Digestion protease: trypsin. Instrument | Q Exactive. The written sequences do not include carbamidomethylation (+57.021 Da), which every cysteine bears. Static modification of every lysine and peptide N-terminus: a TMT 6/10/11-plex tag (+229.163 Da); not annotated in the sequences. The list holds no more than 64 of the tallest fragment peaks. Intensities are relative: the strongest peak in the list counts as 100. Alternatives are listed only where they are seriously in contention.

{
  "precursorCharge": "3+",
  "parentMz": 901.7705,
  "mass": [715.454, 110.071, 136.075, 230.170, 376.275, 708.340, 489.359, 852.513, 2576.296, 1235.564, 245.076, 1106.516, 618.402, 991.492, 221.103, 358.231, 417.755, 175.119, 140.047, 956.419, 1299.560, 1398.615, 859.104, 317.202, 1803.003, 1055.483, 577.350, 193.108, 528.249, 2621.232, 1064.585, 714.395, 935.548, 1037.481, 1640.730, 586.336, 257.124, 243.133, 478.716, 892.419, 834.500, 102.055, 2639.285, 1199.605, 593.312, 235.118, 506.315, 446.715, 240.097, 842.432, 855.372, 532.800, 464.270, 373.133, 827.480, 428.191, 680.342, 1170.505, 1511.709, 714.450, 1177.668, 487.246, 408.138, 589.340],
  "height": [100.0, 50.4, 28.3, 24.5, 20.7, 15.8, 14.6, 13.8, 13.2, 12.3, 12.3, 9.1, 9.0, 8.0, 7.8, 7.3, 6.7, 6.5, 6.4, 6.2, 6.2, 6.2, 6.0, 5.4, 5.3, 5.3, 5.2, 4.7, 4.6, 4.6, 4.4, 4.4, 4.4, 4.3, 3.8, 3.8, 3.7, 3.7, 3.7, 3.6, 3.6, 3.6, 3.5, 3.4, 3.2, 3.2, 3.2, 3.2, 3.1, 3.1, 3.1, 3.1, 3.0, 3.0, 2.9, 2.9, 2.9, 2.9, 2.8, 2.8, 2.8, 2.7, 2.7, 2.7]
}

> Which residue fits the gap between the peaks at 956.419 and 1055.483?
The two peaks differ by 99.064; this matches valine (V), residue mass 99.068.

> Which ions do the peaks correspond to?
  102.055 imm E
  110.071 imm H
  136.075 imm Y
  230.170 intact tag
  235.118 internal-HP
  243.133 internal-LE
  245.076 internal-ED
  317.202 b(1)+
  358.231 y(4)++
  376.275 y(1)+
  408.138 internal-DEY
  417.755 y(5)-H2O++
  464.270 b(2)+
  489.359 y(2)+
  593.312 b(3)+
  618.402 y(3)+
  680.342 a(4)+
  708.340 b(4)+
  715.454 y(4)+
  834.500 y(5)-H2O+
  852.513 y(5)+
  855.372 b(5)+
  892.419 b(6)-CH4SO+
  935.548 y(6)-CH4SO+
  956.419 b(6)+
  991.492 b(7)-CH4SO+
  1037.481 b(7)-H2O+
  1055.483 b(7)+
  1064.585 y(7)-CH4SO+
  1106.516 b(8)-CH4SO+
  1177.668 y(8)-CH4SO+
  1235.564 b(9)-CH4SO+
  1299.560 b(9)+
  1398.615 b(10)-CH4SO+
  1511.709 b(11)-CH4SO+

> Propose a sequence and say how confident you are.
SFEDM[Oxidation]TVDEYLEM[Oxidation]HPELK - very high

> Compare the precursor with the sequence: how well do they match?
theoretical_mz=901.7693; error=+1.3 ppm.

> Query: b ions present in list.
b1, b2, b3, b4, b5, b6, b7 and b9.

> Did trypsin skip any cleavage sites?
Count: 0.

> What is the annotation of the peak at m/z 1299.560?
The ion at m/z 1299.560 is b(9)+, corresponding to the first 9 residues (SFEDMTVDE), charge 1+.